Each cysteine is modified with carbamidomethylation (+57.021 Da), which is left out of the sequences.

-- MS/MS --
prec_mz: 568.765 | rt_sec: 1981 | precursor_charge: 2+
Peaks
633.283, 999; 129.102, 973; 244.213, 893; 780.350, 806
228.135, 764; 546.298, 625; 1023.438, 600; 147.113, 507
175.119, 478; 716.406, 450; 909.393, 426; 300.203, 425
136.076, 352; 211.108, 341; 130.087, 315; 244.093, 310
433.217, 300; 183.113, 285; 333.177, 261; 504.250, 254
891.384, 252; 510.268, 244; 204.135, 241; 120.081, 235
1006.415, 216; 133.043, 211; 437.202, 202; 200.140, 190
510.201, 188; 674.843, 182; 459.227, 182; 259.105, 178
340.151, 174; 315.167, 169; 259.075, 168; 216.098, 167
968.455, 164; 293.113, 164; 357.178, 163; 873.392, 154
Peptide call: INEFGNEEGK
Reliability: 99%
Runners-up: nothing close
PTMs: none | Calculated mass: 1135.5146 Da | Intensity explained: 59% | Bond coverage: 7 of 9 | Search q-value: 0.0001
Peaks accounted for: F immonium (120.081), y(1)-H2O (129.102), y(1)-NH3 (130.087), y(1) (147.113), a(2) (200.140), y(2) (204.135), b(2)-NH3 (211.108), internal-NE-CO (216.098), b(2) (228.135), internal-NE (244.093), y(3)-H2O (315.167), y(3) (333.177), b(3)-NH3 (340.151), b(3) (357.178), b(4) (504.250), y(6) (633.283), y(7) (780.350), y(8)-H2O (891.384), y(8) (909.393), y(9)-NH3 (1006.415), y(9) (1023.438)

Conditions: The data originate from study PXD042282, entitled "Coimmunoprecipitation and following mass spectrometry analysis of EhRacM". Species sampled: Entamoeba histolytica HM-1:IMSS. Sample conditions: strain: HM-1:IMSS; material: trophozoites; genotype: empty vector (pEhEx-HA mock); treatment: DSP crosslinking; medium: BIS medium; extract: anti-HA co-immunoprecipitation eluate. The sample was digested using trypsin. MS/MS acquired on Orbitrap Fusion Lumos.